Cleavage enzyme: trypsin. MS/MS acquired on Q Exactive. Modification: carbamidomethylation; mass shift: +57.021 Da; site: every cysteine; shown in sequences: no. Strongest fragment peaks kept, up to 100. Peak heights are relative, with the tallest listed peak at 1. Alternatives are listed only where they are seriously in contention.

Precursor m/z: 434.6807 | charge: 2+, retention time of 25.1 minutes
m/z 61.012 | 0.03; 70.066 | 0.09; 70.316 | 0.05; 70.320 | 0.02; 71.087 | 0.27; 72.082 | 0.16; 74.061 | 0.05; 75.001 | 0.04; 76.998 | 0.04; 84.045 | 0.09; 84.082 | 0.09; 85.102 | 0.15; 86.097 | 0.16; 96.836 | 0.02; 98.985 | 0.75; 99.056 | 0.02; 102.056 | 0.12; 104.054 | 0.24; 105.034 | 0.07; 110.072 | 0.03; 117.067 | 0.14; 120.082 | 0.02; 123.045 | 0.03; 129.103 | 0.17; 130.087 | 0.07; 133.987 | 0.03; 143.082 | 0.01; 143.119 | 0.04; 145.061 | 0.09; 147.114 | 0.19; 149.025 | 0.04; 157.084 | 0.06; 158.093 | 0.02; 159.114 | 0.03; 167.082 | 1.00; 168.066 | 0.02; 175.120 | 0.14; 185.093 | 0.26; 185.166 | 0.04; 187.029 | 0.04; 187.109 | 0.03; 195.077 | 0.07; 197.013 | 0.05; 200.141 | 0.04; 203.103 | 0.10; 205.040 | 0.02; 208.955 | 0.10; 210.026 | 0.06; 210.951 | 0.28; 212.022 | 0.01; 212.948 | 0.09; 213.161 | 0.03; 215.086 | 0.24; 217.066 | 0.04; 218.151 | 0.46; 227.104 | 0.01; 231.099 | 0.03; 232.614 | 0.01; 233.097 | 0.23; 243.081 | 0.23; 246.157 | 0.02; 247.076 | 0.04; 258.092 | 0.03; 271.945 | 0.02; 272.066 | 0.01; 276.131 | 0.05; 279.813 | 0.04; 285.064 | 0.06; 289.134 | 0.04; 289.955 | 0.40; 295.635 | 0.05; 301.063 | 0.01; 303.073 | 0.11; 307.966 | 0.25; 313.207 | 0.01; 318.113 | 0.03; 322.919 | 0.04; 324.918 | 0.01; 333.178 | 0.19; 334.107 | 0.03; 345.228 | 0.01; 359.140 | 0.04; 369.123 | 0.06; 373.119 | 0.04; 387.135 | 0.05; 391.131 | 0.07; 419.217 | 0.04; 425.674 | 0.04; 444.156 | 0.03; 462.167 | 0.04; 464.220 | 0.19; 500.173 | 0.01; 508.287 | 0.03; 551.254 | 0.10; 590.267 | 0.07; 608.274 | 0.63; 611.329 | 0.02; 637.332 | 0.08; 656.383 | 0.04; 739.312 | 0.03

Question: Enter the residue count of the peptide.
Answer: Peptide length = 8 residues.

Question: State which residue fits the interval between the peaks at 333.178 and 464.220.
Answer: A difference of 131.042 is observed; it matches methionine (M), residue mass 131.040.

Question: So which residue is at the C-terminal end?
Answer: K, that is, lysine.

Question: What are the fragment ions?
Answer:
84.045,imm(E-H2O)
84.082,imm(K-NH3)
102.056,a1
104.054,imm(M)
129.103,y1-H2O
130.087,y1-NH3
147.114,y1
200.141,y2-H2O
218.151,y2
232.614,y4²⁺
233.097,a2
243.081,b2-H2O
276.131,y5²⁺
295.635,y6-H2O²⁺
318.113,b3
333.178,y3
334.107,SMD internal
387.135,b4-H2O
391.131,GSMD internal
425.674,parent-H2O²⁺
464.220,y4
551.254,y5
590.267,y6-H2O
608.274,y6
739.312,y7

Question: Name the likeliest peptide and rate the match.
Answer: EMGSMDAK
ID confidence: confident, 99%

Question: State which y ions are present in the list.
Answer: y1, y2, y3, y4, y5, y6 and y7.

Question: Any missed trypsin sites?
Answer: Zero missed sites.

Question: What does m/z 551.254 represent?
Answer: m/z 551.254 is assigned as y5, that is, the last 5 residues (SMDAK), charge 1+.

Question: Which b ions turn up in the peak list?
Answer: b3.